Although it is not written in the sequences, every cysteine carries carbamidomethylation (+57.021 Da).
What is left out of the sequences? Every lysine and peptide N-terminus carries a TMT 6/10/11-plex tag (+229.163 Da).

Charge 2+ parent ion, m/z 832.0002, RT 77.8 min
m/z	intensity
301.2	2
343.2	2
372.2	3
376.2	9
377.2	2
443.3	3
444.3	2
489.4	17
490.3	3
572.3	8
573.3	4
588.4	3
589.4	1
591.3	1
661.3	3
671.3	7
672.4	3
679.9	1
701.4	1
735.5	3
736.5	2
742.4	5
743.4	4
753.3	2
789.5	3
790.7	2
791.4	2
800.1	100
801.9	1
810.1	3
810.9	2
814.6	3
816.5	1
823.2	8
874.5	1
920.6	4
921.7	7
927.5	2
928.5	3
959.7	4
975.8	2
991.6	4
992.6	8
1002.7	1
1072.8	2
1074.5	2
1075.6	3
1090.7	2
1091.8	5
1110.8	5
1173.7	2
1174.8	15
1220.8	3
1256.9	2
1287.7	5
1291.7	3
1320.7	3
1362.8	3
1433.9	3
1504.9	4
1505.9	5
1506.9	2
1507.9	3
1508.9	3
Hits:
* ITM[Oxidation]LGIQGDLK 0.80
Observed mass: 1661.986 Da
Assigned peaks:
y1	376.2
y2	489.4
y4	661.3
y5	789.5
y10	1320.7
b1	343.2
b3	591.3
b6	874.5
b7	1002.7
b9	1174.8
b10	1287.7
p-H2O^2	823.2
y1+i	377.2
y2+i	490.3

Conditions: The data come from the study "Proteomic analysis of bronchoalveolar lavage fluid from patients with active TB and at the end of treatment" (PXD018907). The sample derives from Homo sapiens. Sample details: material: bronchoalveolar lavage fluid supernatant; mixed groups: active TB pretreatment and end of treatment in one TMT set; extract: albumin and IgG depleted, C18 StageTip fractionated peptides; fraction: fraction 7. Enzyme used for proteolysis: trypsin. Measured on Orbitrap Fusion Lumos (CID). MS2 resolution: low (0.5 m/z tolerance).